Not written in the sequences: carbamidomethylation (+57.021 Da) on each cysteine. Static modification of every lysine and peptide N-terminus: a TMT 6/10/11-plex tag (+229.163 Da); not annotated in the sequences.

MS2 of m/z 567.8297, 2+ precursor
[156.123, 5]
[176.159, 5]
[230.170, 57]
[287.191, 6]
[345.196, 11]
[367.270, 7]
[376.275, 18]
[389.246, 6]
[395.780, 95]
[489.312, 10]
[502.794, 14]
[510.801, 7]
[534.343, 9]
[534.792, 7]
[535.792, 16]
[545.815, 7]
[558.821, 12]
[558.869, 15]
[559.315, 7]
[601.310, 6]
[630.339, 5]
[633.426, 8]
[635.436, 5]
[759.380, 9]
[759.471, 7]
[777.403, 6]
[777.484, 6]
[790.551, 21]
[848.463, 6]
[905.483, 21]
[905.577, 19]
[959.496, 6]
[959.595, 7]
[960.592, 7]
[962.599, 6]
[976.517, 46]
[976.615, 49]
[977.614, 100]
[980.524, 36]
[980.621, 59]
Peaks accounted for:
cleaved tag: 230.170
b1: 287.191
y1: 376.275
precursor-H2O²⁺: 558.821
precursor-NH3²⁺: 559.315
b5: 630.339
b6: 759.380
y6: 848.463
Top candidate: GAGTNEK
Reliability: 90%
Modified residues: only the fixed ones
Monoisotopic mass: 1133.6446 Da
Mass error: +0.2 ppm
Explained intensity: 16%
Bond coverage: 3 of 6
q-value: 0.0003
Species: Felis catus
Precursor neutral mass: 1133.645 Da
Order taken from the database: A2-N5

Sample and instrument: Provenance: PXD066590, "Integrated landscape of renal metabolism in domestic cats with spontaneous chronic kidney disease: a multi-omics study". organism=Felis catus. The sample: material: kidney cortex. The protease here was trypsin. Spectrometer: Orbitrap Fusion Lumos.